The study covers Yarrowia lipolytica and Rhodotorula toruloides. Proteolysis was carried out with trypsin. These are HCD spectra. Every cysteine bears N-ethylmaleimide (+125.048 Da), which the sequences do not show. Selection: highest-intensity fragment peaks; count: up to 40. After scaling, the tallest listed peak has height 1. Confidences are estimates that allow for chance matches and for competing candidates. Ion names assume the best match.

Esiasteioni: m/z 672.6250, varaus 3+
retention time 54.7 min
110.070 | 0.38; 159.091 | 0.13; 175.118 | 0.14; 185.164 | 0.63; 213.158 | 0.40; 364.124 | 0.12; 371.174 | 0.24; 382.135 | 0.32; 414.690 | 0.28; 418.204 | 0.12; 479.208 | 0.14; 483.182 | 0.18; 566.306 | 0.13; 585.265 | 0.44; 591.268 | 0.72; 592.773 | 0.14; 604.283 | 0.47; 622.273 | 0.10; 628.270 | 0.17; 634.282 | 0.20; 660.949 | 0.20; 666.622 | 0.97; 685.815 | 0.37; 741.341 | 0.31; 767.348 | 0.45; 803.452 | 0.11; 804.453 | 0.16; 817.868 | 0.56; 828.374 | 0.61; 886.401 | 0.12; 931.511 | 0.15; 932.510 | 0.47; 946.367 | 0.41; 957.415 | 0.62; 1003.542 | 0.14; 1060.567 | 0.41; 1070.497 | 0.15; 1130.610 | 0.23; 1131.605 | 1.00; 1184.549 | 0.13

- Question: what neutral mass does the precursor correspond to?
  2014.853 Da, calculated as (m/z − 1.00728) × 3.

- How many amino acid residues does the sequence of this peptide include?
  15 residues.

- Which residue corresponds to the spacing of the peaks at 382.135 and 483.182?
  The two peaks differ by 101.047; this matches threonine (T), residue mass 101.048.

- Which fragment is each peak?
    175.118 y(1) +R
  418.204 y(3) +NE
  604.283 y(4) +W
  741.341 y(5) +H
  371.174 y(5)^2+
  828.374 y(6) +S
  414.690 y(6)^2+
  957.415 y(7) +E
  479.208 y(7)^2+
  1070.497 y(8) +I
  1184.549 y(9) +N
  592.773 y(9)^2+
  685.815 y(10)^2+ +W
  767.348 y(11)^2+ +Y
  817.868 y(12)^2+ +T
  886.401 y(13)^2+ +H
  591.268 y(13)^3+
  634.282 y(14)^3+ +E
  382.135 b(3) +DEH
  483.182 b(4) +T
  946.367 b(7) +YWN
  364.124 b(3)-H2O
  666.622 prec-H2O^3+
  110.070 immonium H
  159.091 immonium W

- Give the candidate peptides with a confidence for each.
  DEHTYWNIESHWNER [99%]